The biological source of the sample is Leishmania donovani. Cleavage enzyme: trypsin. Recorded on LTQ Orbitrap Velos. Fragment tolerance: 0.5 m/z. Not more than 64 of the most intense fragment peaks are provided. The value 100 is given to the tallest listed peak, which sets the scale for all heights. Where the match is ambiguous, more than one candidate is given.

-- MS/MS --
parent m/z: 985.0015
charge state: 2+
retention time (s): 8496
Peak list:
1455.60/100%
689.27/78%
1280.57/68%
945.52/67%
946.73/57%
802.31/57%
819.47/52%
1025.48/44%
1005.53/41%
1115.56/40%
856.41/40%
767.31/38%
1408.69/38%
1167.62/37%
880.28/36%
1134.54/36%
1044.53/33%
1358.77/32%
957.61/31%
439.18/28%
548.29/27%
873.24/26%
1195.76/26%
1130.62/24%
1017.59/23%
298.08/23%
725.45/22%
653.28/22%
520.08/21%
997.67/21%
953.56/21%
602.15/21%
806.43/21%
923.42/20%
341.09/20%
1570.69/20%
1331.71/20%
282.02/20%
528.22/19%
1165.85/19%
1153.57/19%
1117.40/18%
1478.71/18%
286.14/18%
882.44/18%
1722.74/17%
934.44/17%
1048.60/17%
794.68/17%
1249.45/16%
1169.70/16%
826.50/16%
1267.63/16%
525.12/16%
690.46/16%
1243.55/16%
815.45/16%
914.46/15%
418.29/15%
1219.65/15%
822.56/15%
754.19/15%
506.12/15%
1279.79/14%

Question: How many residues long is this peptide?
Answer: Peptide length = 17 residues.

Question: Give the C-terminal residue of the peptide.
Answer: That is arginine (R).

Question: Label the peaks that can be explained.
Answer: 689.27 y6 | 802.31 y7 +I | 945.52 y8 +E[+14.0157] | 1044.53 y9 +V | 1115.56 y10 +A | 1358.77 y12 +NE | 1455.60 y13 +P | 1570.69 y14 +D | 286.14 b2 +VW | 725.45 b6 | 1167.62 b10 | 1280.57 b11 +I | 1408.69 b12 +Q | 826.50 a7 | 690.46 y6+i

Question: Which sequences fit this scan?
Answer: VWLDPNEAVE[+14.0157]IQNANSR
Confidence: good, 90%

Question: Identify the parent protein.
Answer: 60S_ribosomal_protein_L19_putative/GeneDB:LmjF.06.0410/GeneDB:LmjF.06.0415 (CGC20_20155, A0A504XQI6), residues 22 to 38 (not unique: other genes encoding it, 4).

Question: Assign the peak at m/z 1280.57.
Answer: m/z 1280.57 is labelled b11, which refers to the first 11 residues (VWLDPNEAVEI), charge 1+.